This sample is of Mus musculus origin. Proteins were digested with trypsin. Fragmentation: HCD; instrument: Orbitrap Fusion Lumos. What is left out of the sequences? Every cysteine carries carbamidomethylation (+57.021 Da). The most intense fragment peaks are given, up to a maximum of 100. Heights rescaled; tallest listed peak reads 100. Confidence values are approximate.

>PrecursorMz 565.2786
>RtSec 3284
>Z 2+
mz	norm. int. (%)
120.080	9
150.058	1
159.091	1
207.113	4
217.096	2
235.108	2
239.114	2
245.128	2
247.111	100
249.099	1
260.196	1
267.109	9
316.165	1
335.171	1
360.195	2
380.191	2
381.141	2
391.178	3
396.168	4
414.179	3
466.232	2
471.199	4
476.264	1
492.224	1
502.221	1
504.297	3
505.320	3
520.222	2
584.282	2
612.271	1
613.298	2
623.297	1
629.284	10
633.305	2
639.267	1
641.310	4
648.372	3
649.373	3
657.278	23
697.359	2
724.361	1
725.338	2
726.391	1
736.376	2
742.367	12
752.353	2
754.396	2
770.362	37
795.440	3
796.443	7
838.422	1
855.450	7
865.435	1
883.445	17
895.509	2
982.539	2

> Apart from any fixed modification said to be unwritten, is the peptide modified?
No, there is none to report.

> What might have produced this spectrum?
HEFGWIIPM (prob. 0.99)

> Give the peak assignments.
  120.080 imm(F)
  150.058 y1
  159.091 imm(W)
  239.114 a2
  247.111 y2
  249.099 b2-H2O
  267.109 b2
  360.195 y3
  391.178 int. FGW
  396.168 b3-H2O
  414.179 b3
  471.199 b4
  520.222 int. EFGW
  629.284 a5
  639.267 b5-H2O
  657.278 b5
  742.367 a6
  752.353 b6-H2O
  770.362 b6
  855.450 a7
  865.435 b7-H2O
  883.445 b7

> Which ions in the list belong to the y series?
y1, y2 and y3.